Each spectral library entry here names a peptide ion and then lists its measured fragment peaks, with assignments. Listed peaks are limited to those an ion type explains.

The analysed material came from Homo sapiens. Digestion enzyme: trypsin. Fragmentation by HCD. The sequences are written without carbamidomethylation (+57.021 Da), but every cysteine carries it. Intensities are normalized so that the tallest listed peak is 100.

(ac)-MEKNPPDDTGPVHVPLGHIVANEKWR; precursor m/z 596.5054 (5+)
> (110.072 31) "Imm-H"
> (146.063 40) "a1"
> (174.058 26) "b1"
> (209.140 6) "int(VH-CO)"
> (237.135 12) "int(VH)"
> (240.134 33) "int(EK-H2O)"
> (258.145 13) "int(EK)"
> (310.140 7) "int(PPD)"
> (354.178 6) "int(EKN-H2O)"
> (361.198 8) "y2"
> (372.188 16) "int(EKN)"
> (405.222 9) "int(PLGH)"
> (425.168 13) "int(PPDD)"
> (431.196 19) "b3"
> (451.746 9) "y7²⁺"
> (473.937 14) "y12³⁺"
> (489.293 9) "y3"
> (508.290 8) "y8²⁺"
> (518.309 7) "int(PLGHI)"
> (527.228 24) "b4-H2O"
> (528.217 12) "b4-NH3"
> (545.239 45) "b4"
> (552.643 14) "y14³⁺"
> (576.819 8) "y9²⁺"
> (593.105 6) "precursor-NH3⁵⁺"
> (593.303 5) "precursor-NH3⁵⁺ isotope"
> (605.327 18) "y10²⁺"
> (618.018 11) "y16³⁺"
> (618.349 17) "y16³⁺ isotope"
> (625.263 10) "b5-NH3"
> (637.023 23) "y17³⁺"
> (642.291 14) "b5"
> (670.709 15) "y18³⁺"
> (671.039 26) "y18³⁺ isotope"
> (701.888 8) "y12-NH3²⁺"
> (709.048 15) "y19³⁺"
> (710.396 100) "y12²⁺"
> (732.379 14) "y5"
> (747.392 22) "y20³⁺"
> (759.931 24) "y13²⁺"
> (779.742 32) "y21³⁺"
> (803.416 36) "y6"
> (812.093 30) "y22³⁺"
> (828.461 11) "y14²⁺"
> (902.484 56) "y7"
> (969.398 6) "b8"
> (1419.788 8) "y12"
ID confidence: high

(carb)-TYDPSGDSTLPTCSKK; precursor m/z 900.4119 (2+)
> (129.102 3) "y1-H2O"
> (136.076 16) "Imm-Y"
> (145.061 10) "b1"
> (147.113 2) "y1"
> (185.093 4) "int(PS)"
> (279.099 5) "int(YD)"
> (290.113 13) "b2-H2O"
> (357.141 30) "int(DPSG)"
> (362.242 4) "y3"
> (423.148 4) "b3"
> (444.176 3) "int(PSGDS)"
> (522.273 4) "y4"
> (574.267 10) "int(PTCSK)"
> (680.335 5) "y13-H2O²⁺"
> (689.339 93) "y13²⁺"
> (720.370 100) "y6"
> (738.348 3) "y14-NH3²⁺"
> (746.854 13) "y14²⁺"
> (833.458 13) "y7"
> (891.411 4) "precursor-H2O²⁺"
> (891.910 5) "precursor-NH3²⁺"
> (934.505 13) "y8"
> (1021.533 32) "y9"
> (1136.558 10) "y10"
> (1193.586 15) "y11"
> (1280.625 14) "y12"
> (1359.653 4) "y13-H2O"
> (1377.664 48) "y13"
> (1475.682 4) "y14-NH3"
> (1492.700 10) "y14"
ID confidence: high